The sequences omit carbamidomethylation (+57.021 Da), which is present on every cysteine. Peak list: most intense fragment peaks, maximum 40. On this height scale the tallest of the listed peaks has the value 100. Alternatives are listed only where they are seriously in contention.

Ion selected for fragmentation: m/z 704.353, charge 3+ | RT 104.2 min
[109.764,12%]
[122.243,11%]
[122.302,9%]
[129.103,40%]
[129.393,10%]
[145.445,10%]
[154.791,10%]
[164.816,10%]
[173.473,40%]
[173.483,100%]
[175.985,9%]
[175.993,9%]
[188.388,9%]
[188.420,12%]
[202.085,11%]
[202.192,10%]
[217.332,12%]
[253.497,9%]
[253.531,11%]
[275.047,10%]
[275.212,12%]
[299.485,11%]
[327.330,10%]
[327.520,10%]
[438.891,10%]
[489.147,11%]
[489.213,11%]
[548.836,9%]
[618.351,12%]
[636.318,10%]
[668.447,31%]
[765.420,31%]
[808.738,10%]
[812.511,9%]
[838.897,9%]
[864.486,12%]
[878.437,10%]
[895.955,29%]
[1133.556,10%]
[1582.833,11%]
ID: IALFCNVDQDAVFSAVDVK
Match confidence: tentative, 60%
Observed mass: 2110.037 Da
Marked peaks:
y1-H2O 129.103
y6 618.351
y7 765.420
y8 864.486

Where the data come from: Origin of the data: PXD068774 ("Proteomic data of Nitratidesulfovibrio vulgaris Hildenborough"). Species: Nitratidesulfovibrio vulgaris str. Hildenborough. The study examines how the sulfonamide antibiotic sulfamethoxazole (SMX) affects the physiology and proteome of the sulfate-reducing bacterium Nitratidesulfovibrio vulgaris Hildenborough, which transforms SMX anaerobically. Triplicate cultures grown on hydrogen plus acetate with sulfate, with or without 100 µM SMX, and SMX cultures grown with lactate and sulfate were harvested in stationary phase for label-free shotgun proteomics. The sample: strain: Hildenborough DSM 644; material: whole cell pellet; treatment: no sulfamethoxazole; dose: 0 µM; medium: hydrogen, acetate, sulfate; time: day 31, late stationary phase; extract: tryptic digest of crude extract. Protein cleavage by trypsin. Acquisition: HCD on Orbitrap Fusion.